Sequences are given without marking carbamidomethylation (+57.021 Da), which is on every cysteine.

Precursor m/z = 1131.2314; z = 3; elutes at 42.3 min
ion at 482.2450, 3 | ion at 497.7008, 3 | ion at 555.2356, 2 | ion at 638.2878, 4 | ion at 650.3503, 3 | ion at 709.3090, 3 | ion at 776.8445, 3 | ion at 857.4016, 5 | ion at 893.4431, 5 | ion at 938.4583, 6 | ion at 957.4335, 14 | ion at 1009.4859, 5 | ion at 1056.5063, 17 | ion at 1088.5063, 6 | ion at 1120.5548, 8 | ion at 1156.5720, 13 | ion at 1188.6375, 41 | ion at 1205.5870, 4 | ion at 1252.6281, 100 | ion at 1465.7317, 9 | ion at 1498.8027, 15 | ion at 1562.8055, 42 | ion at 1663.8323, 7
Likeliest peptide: VVNIDDPNAAFFVQQGNPNVPVVTFAM(ox)ENTK
Estimated probability: 90%
Close rivals: none close
Modifications: oxidation on M27 | Formula: C151H231N39O48S | Calculated monoisotopic mass: 3390.6554 Da | Bonds covered: 10 of 30 | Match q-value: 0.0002 | Order not shown by the fragments: V1-A9, F12-N17, N19-V20, P21-V22, T24-F25, M27-K31
Marked peaks: y5 638.2878, y6 709.3090, y8-CH4SO 893.4431, b9 938.4583, y8 957.4335, b10 1009.4859, y9 1056.5063, b11 1156.5720, y11 1252.6281, y13 1465.7317, y14-CH4SO 1498.8027, y14 1562.8055

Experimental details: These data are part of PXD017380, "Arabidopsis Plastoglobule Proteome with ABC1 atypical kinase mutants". The biological material was derived from Arabidopsis thaliana. Experimental condition: strain: Col-0; time: 2.5 weeks growth; medium: soil, 16 hour photoperiod. The peptides come from proteins digested with trypsin. What were the spectra measured on? Q Exactive.